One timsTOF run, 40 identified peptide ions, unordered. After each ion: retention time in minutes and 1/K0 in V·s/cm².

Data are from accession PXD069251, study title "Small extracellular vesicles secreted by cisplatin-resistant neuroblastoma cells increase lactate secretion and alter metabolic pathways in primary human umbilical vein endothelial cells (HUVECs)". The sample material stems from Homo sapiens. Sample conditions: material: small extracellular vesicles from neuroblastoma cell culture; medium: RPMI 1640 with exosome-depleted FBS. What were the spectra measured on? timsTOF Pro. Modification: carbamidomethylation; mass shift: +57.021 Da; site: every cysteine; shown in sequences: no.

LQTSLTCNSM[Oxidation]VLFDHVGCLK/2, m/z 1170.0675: 38.8 min, 1/K0 1.280
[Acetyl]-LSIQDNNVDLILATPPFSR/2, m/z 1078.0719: 55.4 min, 1/K0 1.186
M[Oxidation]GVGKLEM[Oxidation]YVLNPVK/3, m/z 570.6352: 32.7 min, 1/K0 0.813
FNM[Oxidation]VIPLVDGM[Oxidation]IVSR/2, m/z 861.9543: 43.3 min, 1/K0 1.092
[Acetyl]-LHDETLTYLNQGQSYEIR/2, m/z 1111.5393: 37.0 min, 1/K0 1.219
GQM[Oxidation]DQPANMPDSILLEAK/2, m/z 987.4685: 38.2 min, 1/K0 1.153
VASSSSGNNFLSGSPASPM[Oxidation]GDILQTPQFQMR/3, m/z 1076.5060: 44.7 min, 1/K0 1.036
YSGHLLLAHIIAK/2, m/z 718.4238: 28.3 min, 1/K0 1.037
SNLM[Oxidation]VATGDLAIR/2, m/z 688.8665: 31.5 min, 1/K0 0.954
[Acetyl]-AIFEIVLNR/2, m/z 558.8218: 48.6 min, 1/K0 0.887
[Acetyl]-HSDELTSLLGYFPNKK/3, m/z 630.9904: 43.4 min, 1/K0 0.916
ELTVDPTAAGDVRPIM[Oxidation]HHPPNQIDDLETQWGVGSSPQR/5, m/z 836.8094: 36.2 min, 1/K0 1.071
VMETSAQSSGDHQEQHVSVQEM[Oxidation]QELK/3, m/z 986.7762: 15.9 min, 1/K0 1.078
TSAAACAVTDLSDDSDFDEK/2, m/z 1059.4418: 32.9 min, 1/K0 1.181
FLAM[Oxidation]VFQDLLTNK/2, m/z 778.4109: 53.5 min, 1/K0 1.020
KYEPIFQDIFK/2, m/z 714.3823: 40.4 min, 1/K0 0.991
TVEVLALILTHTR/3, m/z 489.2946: 48.1 min, 1/K0 0.817
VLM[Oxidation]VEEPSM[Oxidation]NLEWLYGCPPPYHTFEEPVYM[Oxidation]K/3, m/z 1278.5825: 48.1 min, 1/K0 1.134
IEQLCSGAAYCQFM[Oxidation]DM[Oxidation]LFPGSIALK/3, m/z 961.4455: 50.9 min, 1/K0 1.009
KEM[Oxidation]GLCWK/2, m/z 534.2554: 14.1 min, 1/K0 0.845
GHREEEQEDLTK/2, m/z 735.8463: 7.9 min, 1/K0 1.007
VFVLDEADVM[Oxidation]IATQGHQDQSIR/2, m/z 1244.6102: 37.8 min, 1/K0 1.379
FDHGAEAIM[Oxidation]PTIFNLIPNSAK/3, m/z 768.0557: 46.9 min, 1/K0 0.919
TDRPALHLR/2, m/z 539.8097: 9.8 min, 1/K0 0.904
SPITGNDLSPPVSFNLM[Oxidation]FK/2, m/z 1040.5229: 47.9 min, 1/K0 1.167
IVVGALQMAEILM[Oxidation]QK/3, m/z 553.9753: 49.4 min, 1/K0 0.845
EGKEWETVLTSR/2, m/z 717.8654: 26.4 min, 1/K0 0.986
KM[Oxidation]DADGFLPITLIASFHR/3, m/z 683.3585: 49.6 min, 1/K0 0.963
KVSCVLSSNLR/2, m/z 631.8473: 17.0 min, 1/K0 0.912
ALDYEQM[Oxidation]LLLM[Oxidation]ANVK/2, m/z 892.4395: 40.5 min, 1/K0 1.108
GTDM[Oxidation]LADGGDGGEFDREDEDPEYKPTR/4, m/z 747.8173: 22.3 min, 1/K0 0.948
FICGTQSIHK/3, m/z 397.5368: 13.6 min, 1/K0 0.726
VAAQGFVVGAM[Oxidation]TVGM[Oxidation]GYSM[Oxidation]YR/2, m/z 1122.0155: 34.7 min, 1/K0 1.344
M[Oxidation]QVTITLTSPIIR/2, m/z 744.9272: 39.9 min, 1/K0 1.010
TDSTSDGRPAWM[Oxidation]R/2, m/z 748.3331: 12.1 min, 1/K0 0.963
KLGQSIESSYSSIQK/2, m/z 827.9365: 20.3 min, 1/K0 1.076
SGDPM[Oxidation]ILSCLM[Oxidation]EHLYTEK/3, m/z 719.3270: 41.0 min, 1/K0 0.892
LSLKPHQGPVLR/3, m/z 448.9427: 16.4 min, 1/K0 0.851
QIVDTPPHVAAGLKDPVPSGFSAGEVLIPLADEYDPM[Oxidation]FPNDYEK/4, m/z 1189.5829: 52.2 min, 1/K0 0.991
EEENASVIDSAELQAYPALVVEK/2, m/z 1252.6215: 45.3 min, 1/K0 1.320